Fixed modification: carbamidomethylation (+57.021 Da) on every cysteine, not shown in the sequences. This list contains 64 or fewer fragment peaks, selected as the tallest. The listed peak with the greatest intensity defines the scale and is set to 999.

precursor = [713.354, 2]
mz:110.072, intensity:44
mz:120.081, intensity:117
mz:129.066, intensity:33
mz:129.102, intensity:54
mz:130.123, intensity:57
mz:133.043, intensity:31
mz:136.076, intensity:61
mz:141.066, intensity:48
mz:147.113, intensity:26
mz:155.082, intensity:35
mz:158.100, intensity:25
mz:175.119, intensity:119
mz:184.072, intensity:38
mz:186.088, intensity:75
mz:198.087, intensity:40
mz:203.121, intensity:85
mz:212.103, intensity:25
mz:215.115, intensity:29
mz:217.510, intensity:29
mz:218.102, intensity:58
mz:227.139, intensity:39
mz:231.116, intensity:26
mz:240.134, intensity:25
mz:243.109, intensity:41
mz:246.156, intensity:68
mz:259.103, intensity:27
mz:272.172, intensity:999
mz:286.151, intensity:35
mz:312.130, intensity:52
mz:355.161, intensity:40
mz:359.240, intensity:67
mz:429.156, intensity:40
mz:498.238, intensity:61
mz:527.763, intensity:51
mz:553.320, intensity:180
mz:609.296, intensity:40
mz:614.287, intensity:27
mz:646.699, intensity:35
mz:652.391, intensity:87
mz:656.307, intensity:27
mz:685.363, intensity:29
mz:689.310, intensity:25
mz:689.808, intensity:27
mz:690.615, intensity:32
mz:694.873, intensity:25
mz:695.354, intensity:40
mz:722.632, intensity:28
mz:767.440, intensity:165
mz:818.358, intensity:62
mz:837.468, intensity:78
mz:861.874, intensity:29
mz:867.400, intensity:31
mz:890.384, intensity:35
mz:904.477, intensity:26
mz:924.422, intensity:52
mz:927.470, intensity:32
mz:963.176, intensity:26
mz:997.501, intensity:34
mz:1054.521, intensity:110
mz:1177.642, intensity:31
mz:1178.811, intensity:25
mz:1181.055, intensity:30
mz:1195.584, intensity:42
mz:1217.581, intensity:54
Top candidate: MVGPNCPGIIDPR
ID confidence: probable
Matched intensity: 38%
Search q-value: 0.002
Species: Phaffia rhodozyma
Peak identities:
175.119  y1
272.172  y2
767.440  y7
927.470  y8
1195.584  y11
231.116  b2
203.121  a2
429.156  internal GPNC
133.043  imm C(cam)

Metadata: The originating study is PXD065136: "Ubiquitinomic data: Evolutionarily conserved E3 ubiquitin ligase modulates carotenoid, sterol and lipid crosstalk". The sample comes from Phaffia rhodozyma. Recorded for this sample: strain: CBS 6938; material: cells; time: 12 h culture; extract: K-ε-GG ubiquitin remnant peptide enrichment. The protease used was trypsin. Instrument: Q Exactive HF-X; fragmentation: HCD.